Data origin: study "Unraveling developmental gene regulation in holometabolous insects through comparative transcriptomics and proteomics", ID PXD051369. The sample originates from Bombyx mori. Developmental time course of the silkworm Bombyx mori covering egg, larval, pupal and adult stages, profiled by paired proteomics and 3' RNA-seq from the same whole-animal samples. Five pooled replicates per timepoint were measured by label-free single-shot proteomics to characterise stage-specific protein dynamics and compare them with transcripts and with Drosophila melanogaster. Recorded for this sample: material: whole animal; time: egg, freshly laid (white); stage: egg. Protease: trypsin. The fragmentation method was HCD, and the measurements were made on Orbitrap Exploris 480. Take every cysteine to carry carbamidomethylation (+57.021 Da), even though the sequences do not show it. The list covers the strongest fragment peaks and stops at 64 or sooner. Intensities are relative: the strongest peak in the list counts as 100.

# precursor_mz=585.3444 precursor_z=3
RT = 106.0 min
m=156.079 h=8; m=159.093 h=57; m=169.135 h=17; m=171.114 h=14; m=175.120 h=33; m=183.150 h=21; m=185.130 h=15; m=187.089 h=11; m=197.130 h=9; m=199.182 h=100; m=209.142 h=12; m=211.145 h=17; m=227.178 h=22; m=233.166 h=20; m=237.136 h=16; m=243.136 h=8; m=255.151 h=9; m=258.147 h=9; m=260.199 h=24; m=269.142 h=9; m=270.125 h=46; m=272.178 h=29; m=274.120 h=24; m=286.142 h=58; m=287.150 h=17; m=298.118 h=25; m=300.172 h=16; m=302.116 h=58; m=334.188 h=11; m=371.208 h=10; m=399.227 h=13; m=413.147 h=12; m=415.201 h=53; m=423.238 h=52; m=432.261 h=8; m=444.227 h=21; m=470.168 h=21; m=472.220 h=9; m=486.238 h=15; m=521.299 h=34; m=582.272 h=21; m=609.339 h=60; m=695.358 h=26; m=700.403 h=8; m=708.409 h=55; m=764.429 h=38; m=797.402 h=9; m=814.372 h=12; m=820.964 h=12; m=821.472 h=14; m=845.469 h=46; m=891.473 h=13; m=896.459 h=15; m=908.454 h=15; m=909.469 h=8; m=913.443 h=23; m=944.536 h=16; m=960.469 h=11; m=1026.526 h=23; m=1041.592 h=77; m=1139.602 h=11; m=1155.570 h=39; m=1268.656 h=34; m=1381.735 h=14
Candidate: IIEANRLDDVIEIIK
Assignment confidence: very likely
Molecular formula: C78H136N20O25; Share of listed intensity explained: 16%; Observed mass: 1753.011 Da
Fragment matches: 199.18 = a2, 227.18 = b2, 260.20 = y2, 764.43 = y13++, 820.96 = y14++, 821.47 = y14++ M+1, 944.54 = y8, 1139.60 = b10, 1381.74 = b12